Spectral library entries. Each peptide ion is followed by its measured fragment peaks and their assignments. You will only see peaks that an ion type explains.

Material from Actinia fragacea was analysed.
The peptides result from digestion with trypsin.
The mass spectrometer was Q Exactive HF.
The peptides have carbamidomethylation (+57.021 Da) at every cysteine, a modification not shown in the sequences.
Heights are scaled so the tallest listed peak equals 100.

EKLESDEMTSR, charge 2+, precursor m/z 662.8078
104.053 20 immonium M
175.118 38 y(1)
205.100 13 int(MT-CO)
215.085 22 int(MT-H2O)
233.095 16 int(MT)
240.133 98 b(2)-H2O
258.144 16 b(2)
353.218 13 b(3)-H2O
371.228 27 b(3)
482.258 7 b(4)-H2O
494.235 8 y(4)
500.268 7 b(4)
570.272 15 b(5)-NH3
598.280 21 y(10) 2+
623.279 20 y(5)
653.797 37 parent-H2O 2+
738.304 19 y(6)
825.341 68 y(7)
954.382 88 y(8)
1067.464 100 y(9)
Confidence in the match: 99%

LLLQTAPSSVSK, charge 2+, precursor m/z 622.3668
101.071 56 immonium Q
129.102 10 y(1)-H2O
130.086 5 y(1)-NH3
147.113 10 y(1)
185.092 5 int(PS)
199.180 89 a(2)
227.175 100 b(2)
234.144 11 y(2)
242.150 29 int(LQ)
302.668 7 y(6) 2+
325.186 6 int(LQT-H2O)
340.259 11 b(3)
343.197 10 int(LQT)
355.233 7 int(LLQ)
371.191 44 int(PSSV)
420.244 7 y(4)
443.734 17 y(9)-H2O 2+
500.275 9 y(10)-H2O 2+
586.317 7 y(6)-H2O
604.328 79 y(6)
675.365 36 y(7)
776.412 85 y(8)
886.461 11 y(9)-H2O
887.446 35 y(9)-NH3
904.472 29 y(9)
1017.556 38 y(10)
Confidence in the match: 99%

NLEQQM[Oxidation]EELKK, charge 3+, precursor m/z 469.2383
101.071 23 immonium Q
102.055 50 immonium E
129.102 99 y(1)-H2O
130.086 28 y(1)-NH3
147.112 60 y(1)
200.139 100 a(2)
211.107 10 b(2)-NH3
228.134 17 b(2)
275.207 24 y(2)
388.291 19 y(3)
452.726 11 y(7)-NH3 2+
516.263 16 y(8)-H2O 2+
516.754 33 y(8)-NH3 2+
517.332 12 y(4)
580.781 18 y(9)-H2O 2+
589.789 10 y(9) 2+
630.303 26 b(10) 2+
729.412 14 y(6)-CH4SO
793.406 17 y(6)
921.463 10 y(7)
Confidence in the match: 99%

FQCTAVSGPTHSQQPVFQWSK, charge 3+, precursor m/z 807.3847
101.071 9 immonium Q
110.071 9 immonium H
120.081 100 immonium F
129.102 13 y(1)-H2O
147.112 12 y(1)
259.107 25 b(2)-NH3
276.133 55 b(2)
315.144 10 int(QW)
333.122 11 int(CTA)
420.223 23 y(3)
436.164 12 b(3)
548.277 14 y(4)
695.346 21 y(5)
813.900 10 y(14) 2+
857.413 22 y(15) 2+
891.464 29 y(7)
906.948 16 y(16) 2+
942.456 11 y(17) 2+
942.965 14 y(17) 2+ M+1
1073.006 33 y(19) 2+
Confidence in the match: 99%

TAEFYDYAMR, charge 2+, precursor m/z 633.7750
102.055 16 immonium E
104.053 10 immonium M
120.081 46 immonium F
136.075 90 immonium Y
145.097 100 a(2)
155.081 7 b(2)-H2O
173.092 99 b(2)
175.118 31 y(1)
201.086 9 int(AE)
279.097 8 int(YD)
302.134 37 b(3)
306.159 11 y(2)
377.194 15 y(3)
540.258 56 y(4)
655.284 51 y(5)
818.349 73 y(6)
965.414 85 y(7)
1076.440 8 y(8)-H2O
1094.460 58 y(8)
1165.496 10 y(9)
Confidence in the match: 99%

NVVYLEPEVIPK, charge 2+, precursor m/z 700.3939
102.055 11 immonium E
129.102 18 y(1)-H2O
136.075 86 immonium Y
147.112 11 y(1)
186.123 100 a(2)
214.118 89 b(2)
244.165 37 y(2)
313.186 48 b(3)
326.170 25 int(PEV)
357.249 10 y(3)
376.221 9 int(VYL)
439.254 21 int(PEVI)
476.249 9 b(4)
682.409 23 y(6)
811.456 17 y(7)
924.535 20 y(8)
1087.602 31 y(9)
1186.669 23 y(10)
Confidence in the match: 99%